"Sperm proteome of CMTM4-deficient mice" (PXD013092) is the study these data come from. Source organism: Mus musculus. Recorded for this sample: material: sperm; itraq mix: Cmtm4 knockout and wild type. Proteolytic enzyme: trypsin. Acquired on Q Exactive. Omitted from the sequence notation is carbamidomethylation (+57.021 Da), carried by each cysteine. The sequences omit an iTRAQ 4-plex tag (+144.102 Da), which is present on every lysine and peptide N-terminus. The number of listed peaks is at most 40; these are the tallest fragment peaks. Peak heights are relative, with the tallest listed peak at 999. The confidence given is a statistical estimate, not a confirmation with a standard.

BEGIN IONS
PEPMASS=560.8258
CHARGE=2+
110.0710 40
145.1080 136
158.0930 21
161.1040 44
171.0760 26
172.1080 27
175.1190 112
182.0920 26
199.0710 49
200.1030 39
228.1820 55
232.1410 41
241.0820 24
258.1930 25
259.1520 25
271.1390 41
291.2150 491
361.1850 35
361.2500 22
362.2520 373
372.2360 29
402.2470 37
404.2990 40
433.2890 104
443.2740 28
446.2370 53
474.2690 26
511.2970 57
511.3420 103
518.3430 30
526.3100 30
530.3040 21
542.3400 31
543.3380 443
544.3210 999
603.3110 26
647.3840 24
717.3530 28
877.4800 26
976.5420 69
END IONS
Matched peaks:
291.2150  y1
404.2990  y2
518.3430  y3
647.3840  y4
232.1410  b1
361.1850  b2
474.2690  b3
603.3110  b4
717.3530  b5
145.1080  cleaved tag
Putative peptide: SELENIK (prob. 0.95)
Molecular formula: C43[13C]6H85N11[15N]2O16 | Calculated monoisotopic mass: 1119.6379 Da | Backbone bonds with an ion: 6 of 6 | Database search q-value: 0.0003 | From protein: Sphingosine-1-phosphate lyase 1 (Sgpl1, Q8R0X7) | Protein positions: 432-438 | Protein's organism: Mus musculus | Neutral mass: 1119.637 Da | Order taken from the database: none